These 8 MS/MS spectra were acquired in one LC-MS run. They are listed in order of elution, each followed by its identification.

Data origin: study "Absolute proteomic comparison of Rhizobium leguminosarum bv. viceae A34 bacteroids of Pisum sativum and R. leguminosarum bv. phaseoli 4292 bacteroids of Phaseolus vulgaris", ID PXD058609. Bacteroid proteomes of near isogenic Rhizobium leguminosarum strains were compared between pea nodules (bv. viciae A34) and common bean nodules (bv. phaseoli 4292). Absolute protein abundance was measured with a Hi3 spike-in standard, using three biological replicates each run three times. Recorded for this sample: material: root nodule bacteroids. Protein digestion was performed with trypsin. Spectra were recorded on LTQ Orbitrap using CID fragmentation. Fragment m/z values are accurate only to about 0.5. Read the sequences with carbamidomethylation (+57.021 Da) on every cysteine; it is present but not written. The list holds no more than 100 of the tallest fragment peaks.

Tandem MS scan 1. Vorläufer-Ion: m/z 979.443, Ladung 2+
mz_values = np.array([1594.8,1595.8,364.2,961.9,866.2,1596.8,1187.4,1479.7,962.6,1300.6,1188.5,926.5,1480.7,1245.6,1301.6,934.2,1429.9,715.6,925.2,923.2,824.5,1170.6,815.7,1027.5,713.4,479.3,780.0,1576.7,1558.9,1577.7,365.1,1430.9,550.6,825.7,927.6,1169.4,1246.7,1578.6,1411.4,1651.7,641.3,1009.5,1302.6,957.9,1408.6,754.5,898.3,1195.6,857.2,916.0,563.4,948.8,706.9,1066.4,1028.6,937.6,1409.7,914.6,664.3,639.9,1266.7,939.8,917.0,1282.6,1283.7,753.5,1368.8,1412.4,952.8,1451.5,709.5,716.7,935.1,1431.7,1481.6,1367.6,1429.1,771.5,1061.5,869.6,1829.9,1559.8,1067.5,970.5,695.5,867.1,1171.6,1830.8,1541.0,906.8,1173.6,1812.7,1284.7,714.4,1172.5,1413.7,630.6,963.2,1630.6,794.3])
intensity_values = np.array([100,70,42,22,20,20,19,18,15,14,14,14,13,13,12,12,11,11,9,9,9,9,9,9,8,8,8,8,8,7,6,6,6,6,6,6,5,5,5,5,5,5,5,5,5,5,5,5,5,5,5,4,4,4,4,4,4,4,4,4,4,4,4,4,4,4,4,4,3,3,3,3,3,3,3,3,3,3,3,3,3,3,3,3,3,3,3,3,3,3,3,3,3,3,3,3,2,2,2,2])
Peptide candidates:
1. INTAEELCTGRYADGCK	high, 99%
Peak identities: 1594.8: b14, 1595.8: b14 isotope, 364.2: y3, 866.2: y15++, 1187.4: y10, 1479.7: b13, 1300.6: y11, 1188.5: y10 isotope, 926.5: y8, 1480.7: b13 isotope, 1245.6: b11, 1301.6: y11 isotope, 715.6: y12++, 923.2: y16++, 1170.6: y10-NH3, 815.7: y14++, 1027.5: y9, 713.4: y6, 479.3: y4, 780.0: y13++, 1576.7: b14-H2O, 365.1: y3 isotope, 927.6: y8 isotope, 1169.4: y10-H2O, 1246.7: b11 isotope, 1651.7: b15, 641.3: b6-NH3, 1009.5: y9-H2O, 1408.6: b12, 754.5: b7-NH3, 1028.6: y9 isotope, 1409.7: b12 isotope, 1282.6: y11-H2O, 753.5: b7-H2O, 771.5: b7, 970.5: p-H2O++, 1171.6: y10-NH3 isotope, 714.4: y6 isotope

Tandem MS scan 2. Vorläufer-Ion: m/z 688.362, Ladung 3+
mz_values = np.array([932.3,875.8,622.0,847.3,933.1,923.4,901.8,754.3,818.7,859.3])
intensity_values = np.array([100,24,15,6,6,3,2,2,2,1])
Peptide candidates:
1. TVLGGEAQFVELEKGKDDK	fairly high, 90%
Peak identities: 932.3: y8 or y17++, 875.8: y16++, 622.0: y17+++, 847.3: y15++, 901.8: b17++, 754.3: y13++

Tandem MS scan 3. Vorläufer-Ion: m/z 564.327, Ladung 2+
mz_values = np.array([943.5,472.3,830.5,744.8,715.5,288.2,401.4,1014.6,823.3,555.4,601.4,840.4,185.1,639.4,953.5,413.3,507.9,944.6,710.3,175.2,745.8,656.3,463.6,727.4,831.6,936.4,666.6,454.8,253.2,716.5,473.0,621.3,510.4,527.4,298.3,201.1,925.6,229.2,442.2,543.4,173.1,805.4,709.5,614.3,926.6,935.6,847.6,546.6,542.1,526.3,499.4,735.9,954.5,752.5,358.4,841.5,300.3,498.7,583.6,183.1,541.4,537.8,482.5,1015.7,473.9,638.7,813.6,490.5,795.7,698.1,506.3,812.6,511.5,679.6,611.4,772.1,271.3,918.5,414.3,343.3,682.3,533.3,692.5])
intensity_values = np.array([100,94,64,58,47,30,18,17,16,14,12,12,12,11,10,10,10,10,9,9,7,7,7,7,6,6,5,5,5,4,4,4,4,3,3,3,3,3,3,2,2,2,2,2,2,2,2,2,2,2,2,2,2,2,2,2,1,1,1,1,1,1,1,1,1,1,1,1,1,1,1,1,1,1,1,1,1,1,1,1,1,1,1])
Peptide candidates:
1. IALDNEAIIR	high, 99%
Peak identities: 943.5: y8, 472.3: y4, 830.5: y7, 715.5: y6, 288.2: y2, 401.4: y3, 1014.6: y9, 823.3: b8-NH3, 555.4: p-H2O++, 601.4: y5, 840.4: b8, 185.1: b2, 639.4: b6-NH3, 953.5: b9, 413.3: b4, 507.9: y9++, 944.6: y8 isotope, 710.3: b7-NH3, 175.2: y1, 656.3: b6, 727.4: b7, 831.6: y7 isotope, 936.4: b9-NH3, 716.5: y6 isotope, 510.4: b5-NH3, 527.4: b5, 298.3: b3, 709.5: b7-H2O, 935.6: b9-H2O, 954.5: b9 isotope, 841.5: b8 isotope, 1015.7: y9 isotope, 511.5: b5-NH3 isotope, 414.3: b4 isotope

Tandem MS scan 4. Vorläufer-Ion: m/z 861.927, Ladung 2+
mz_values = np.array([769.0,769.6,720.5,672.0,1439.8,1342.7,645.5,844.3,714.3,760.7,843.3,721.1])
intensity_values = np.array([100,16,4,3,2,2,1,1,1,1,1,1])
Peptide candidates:
1. DAPPPPFEQVQDQVR	fairly high, 90%
Peak identities: 769.0: y13++, 720.5: y12++, 672.0: y11++, 1439.8: y12, 645.5: y5

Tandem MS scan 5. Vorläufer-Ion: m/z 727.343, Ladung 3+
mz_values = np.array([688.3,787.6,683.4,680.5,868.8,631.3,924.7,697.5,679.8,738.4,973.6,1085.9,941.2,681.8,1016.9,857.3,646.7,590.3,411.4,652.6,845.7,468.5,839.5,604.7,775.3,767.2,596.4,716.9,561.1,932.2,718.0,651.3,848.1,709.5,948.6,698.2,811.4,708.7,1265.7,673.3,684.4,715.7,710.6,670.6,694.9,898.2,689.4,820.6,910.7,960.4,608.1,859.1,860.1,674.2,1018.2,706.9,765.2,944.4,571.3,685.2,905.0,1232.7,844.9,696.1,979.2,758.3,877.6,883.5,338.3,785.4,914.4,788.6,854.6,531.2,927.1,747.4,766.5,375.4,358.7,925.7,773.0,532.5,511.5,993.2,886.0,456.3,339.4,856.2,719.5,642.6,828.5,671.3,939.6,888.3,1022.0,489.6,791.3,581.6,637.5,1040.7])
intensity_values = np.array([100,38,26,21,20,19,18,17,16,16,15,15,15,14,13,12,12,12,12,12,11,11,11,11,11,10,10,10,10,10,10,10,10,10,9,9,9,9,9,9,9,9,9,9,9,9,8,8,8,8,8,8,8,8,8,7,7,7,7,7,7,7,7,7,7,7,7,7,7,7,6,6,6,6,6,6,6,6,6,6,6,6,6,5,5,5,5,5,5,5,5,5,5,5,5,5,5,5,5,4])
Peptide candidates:
1. WIKDNYGAGDSWVGYGTYK	high, 99%
Peak identities: 688.3: y6, 787.6: y7, 631.3: y5, 697.5: b12++, 973.6: y8, 941.2: y17++, 857.3: b15++, 652.6: y12++, 468.5: y4, 604.7: b11++, 561.1: b10++, 848.1: b15-H2O++, 948.6: b8, 689.4: y6 isotope, 820.6: b6, 1232.7: y11, 877.6: b7, 788.6: y7 isotope

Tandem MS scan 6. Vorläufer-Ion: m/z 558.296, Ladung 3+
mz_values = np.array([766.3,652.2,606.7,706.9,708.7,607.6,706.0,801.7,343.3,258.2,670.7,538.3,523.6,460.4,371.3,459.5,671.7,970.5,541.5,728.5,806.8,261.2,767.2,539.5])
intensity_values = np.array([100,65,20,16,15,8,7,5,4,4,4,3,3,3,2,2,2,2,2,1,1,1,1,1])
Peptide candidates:
1. AADIWAQGISRDLEK	fairly high, 90%
Peak identities: 766.3: y13++, 652.2: y11++, 708.7: y12++, 801.7: y14++, 523.6: y9++, 459.5: y8++

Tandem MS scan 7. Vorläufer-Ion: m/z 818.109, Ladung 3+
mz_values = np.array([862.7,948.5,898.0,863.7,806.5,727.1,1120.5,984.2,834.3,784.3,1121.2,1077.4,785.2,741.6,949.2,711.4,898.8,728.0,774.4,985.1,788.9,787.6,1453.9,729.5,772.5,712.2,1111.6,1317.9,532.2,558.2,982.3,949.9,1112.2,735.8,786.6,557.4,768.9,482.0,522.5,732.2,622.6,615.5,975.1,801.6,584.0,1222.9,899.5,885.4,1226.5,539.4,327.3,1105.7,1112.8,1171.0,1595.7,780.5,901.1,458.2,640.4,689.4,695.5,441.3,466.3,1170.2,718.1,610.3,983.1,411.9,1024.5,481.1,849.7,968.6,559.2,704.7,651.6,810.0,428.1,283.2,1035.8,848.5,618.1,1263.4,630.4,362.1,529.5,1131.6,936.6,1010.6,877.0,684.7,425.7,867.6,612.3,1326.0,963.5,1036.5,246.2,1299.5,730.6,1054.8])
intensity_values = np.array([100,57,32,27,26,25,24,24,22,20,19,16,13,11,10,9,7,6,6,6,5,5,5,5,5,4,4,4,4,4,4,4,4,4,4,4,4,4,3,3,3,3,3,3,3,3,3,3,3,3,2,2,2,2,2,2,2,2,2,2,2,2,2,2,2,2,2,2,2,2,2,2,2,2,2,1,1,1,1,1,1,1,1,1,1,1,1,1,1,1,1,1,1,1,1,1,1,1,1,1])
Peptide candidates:
1. IVSWATAGVDPQIMGTGPIPASRK	high, 99%
Peak identities: 862.7: y17++, 948.5: y19++ or b19++, 898.0: y18++, 727.1: y14++, 1120.5: y22++, 984.2: y20++, 834.3: y16++ or b17-H2O++, 784.3: y15++, 1077.4: y21++, 741.6: y22-H2O+++, 711.4: b7-H2O, 729.5: b7, 712.2: b7-H2O isotope, 786.6: b8, 557.4: b5, 885.4: b9, 539.4: b5-H2O, 640.4: b6-H2O, 730.6: b7 isotope

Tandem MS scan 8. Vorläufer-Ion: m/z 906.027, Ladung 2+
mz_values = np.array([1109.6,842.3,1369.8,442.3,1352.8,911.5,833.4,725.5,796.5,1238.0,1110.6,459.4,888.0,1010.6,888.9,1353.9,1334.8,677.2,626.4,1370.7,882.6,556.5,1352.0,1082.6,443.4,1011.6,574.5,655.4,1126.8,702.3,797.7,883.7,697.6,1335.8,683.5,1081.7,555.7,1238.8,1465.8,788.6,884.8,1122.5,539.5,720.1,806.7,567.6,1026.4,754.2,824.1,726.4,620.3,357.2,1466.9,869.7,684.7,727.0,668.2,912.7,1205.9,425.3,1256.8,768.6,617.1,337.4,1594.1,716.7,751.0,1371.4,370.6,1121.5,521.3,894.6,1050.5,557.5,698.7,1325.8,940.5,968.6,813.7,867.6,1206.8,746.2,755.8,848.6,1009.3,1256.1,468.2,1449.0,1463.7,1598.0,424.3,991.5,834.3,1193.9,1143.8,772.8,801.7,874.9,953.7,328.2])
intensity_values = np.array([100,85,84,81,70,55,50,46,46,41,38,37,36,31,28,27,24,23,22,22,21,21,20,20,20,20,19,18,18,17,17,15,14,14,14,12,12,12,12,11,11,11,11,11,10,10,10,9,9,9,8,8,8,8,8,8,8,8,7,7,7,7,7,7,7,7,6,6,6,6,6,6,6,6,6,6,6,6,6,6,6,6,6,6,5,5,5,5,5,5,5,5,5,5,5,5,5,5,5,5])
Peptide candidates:
1. RGIDLAVADVVKDLQAK	high, 99%
Peak identities: 1109.6: b11, 1369.8: y13, 442.3: b4, 1352.8: b13, 911.5: b9, 725.5: b7, 796.5: b8, 1238.0: b12, 1110.6: b11 isotope, 459.4: y4, 1010.6: b10, 1353.9: b13 isotope, 1334.8: b13-H2O, 626.4: b6, 1370.7: y13 isotope, 882.6: y8-H2O, 443.4: b4 isotope, 1011.6: b10 isotope, 574.5: y5, 702.3: y6, 797.7: b8 isotope, 883.7: y8-H2O isotope, 1081.7: a11, 1238.8: b12 isotope, 1465.8: b14, 726.4: b7 isotope, 912.7: b9 isotope, 425.3: b4-NH3, 1256.8: y12, 768.6: a8, 1594.1: b15, 894.6: b9-NH3, 1598.0: y15, 424.3: b4-H2O, 801.7: y7, 328.2: y3-H2O